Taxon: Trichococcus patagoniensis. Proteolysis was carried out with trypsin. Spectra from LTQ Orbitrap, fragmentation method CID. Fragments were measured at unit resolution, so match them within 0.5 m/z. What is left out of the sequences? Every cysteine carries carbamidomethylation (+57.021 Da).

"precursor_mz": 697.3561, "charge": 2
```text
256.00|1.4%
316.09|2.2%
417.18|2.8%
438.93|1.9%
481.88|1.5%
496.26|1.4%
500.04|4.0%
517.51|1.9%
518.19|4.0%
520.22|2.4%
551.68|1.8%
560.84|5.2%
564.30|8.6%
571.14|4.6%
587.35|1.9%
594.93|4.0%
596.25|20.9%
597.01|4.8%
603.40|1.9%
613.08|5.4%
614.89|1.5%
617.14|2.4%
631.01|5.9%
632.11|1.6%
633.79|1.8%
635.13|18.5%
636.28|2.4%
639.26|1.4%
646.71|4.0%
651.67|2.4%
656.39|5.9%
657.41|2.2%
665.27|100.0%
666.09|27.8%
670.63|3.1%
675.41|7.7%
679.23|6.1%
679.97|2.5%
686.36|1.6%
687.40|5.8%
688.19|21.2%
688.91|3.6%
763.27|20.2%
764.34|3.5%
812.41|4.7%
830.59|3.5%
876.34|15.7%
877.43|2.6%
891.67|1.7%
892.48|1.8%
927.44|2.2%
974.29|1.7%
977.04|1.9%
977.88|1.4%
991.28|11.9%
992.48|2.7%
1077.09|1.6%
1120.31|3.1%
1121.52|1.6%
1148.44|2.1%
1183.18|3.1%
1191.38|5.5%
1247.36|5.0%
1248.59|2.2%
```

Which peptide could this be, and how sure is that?
1. TTAEDIKAM(ox)GNVK (99%)

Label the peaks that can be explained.
prec-H2O 2+ at 688.19, y11 2+ at 596.25, y7 at 763.27, y6 at 635.13, y8 at 876.34, y9 at 991.28, y5 at 564.30, b6 at 631.01, y11 at 1191.38, b6-H2O at 613.08, y10 2+ at 560.84, b12 at 1247.36, b8-H2O at 812.41, b5 at 518.19, y12 2+ at 646.71, b5-H2O at 500.04, y7 M+1 at 764.34, y4 at 417.18, y9 M+1 at 992.48, y8 M+1 at 877.43, y6 M+1 at 636.28, y6-H2O at 617.14, b11 at 1148.44, b6 M+1 at 632.11